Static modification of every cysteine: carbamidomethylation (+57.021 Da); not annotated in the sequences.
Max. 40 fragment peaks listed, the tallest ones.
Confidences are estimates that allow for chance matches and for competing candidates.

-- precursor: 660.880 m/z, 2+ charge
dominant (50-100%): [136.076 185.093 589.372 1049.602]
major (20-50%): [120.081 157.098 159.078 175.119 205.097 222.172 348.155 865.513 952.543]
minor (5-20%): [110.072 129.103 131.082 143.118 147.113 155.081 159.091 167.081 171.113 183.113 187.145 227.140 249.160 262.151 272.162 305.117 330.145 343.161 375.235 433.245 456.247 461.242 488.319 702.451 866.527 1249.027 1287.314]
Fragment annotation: 175.12 y1 +R; 262.15 y2 +S; 375.24 y3 +I; 488.32 y4 +I; 589.37 y5 +T; 702.45 y6 +L; 865.51 y7 +Y; 952.54 y8 +S; 1049.60 y9 +P; 159.08 b2 +TG; 272.16 b3 +L; 456.25 b5 +PS; 131.08 a2; 143.12 internal-GL-CO; 157.10 internal-PS-CO; 167.08 internal-PS-H2O; 171.11 internal-GL; 185.09 internal-PS; 330.15 internal-PSY-H2O; 348.16 internal-PSY; 461.24 internal-LPSY; 136.08 imm(Y)
First choice: TGLPSYLTIISR
Chance of being right: 0.99
Mods: none
Molecular formula: C60H101N15O18
Theoretical neutral mass: 1319.7449 Da
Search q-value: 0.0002
Species: Sordaria macrospora
Neutral mass: 1319.745 Da

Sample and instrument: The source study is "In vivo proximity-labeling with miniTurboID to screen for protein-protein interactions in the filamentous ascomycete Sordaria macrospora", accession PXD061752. The biological source of the sample is Sordaria macrospora. Sample details: material: mycelium, biotin affinity-enriched proteins; medium: Biomalt maize medium. The protein sample was treated with trypsin for digestion. The mass spectrometer used for acquisition was Q Exactive HF. Where isotope peaks gave a fragment's charge, it was converted to its singly charged m/z.